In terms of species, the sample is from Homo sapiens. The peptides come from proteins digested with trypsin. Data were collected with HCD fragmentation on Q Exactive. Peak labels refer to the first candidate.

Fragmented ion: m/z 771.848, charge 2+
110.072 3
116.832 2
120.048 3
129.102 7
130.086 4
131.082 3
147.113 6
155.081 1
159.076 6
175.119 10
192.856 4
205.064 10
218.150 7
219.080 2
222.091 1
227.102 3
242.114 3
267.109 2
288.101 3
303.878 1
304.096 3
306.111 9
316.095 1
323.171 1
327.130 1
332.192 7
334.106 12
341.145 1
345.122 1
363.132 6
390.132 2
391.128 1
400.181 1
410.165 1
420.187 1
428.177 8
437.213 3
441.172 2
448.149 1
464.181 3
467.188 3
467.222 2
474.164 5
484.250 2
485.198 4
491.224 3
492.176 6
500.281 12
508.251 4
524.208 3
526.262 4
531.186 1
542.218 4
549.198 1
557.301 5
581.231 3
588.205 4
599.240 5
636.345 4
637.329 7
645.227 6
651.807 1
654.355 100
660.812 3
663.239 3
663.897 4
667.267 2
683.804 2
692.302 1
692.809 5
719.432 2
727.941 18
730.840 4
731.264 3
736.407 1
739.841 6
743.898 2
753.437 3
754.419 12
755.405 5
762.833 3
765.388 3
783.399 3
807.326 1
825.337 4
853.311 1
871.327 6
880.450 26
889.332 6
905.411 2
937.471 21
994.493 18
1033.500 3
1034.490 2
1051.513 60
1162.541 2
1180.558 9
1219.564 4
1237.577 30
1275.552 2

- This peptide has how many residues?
  17 residues in total.

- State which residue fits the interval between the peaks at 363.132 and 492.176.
  Here the gap is 129.044, a match for glutamate (E) with its residue mass of 129.043.

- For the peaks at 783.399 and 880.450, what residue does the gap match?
  A gap of 97.051 fits proline (P), residue mass 97.053.

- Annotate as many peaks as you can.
  y1-H2O = 129.102, y1-NH3 = 130.086, a2 = 131.082, y1 = 147.113, internal-GP = 155.081, b2 = 159.076, internal-M[+15.9949]G = 205.064, y2 = 218.150, internal-AM[+15.9949] = 219.080, internal-PE = 227.102, b3-CH4SO = 242.114, b3-H2O = 288.101, b3 = 306.111, internal-M[+15.9949]GE-H2O = 316.095, internal-PGPA = 323.171, y3 = 332.192, internal-M[+15.9949]GE = 334.106, internal-GGPE = 341.145, b4-H2O = 345.122, b4 = 363.132, internal-M[+15.9949]GEG = 391.128, b5-CH4SO = 428.177, internal-PGPAN = 437.213, a5 = 464.181, b5-H2O = 474.164, b6-CH4SO = 485.198, b5 = 492.176, y5 = 500.281, internal-PGPANA = 508.251, y12++ = 526.262, b6-H2O = 531.186, b7-CH4SO = 542.218, b6 = 549.198, y6 = 557.301, b7-H2O = 588.205, b8-CH4SO = 599.240, y7-NH3 = 637.329, b8-H2O = 645.227, y7 = 654.355, y15-CH4SO++ = 660.812, b8 = 663.239, y15-H2O++ = 683.804, y15++ = 692.809, parent-CH4SO++ = 739.841, parent-H2O++ = 762.833, y8-H2O = 765.388, y8 = 783.399, b10-CH4SO = 825.337, b10-H2O = 871.327, y9 = 880.450, b10 = 889.332, y10 = 937.471, y11 = 994.493, y12-H2O = 1033.500, y12-NH3 = 1034.490, y12 = 1051.513, y13-H2O = 1162.541, y13 = 1180.558, y14-H2O = 1219.564, y14 = 1237.577

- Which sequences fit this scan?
  * SAM[+15.9949]GEGGGPEPGPANAK, probability 0.99

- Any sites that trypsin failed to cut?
  None.

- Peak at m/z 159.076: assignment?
  That peak, m/z 159.076, is b2: the first 2 residues (SA), charge 1+.

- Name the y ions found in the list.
  y1, y2, y3, y5, y6, y7, y8, y9, y10, y11, y12, y13, y14 and y15.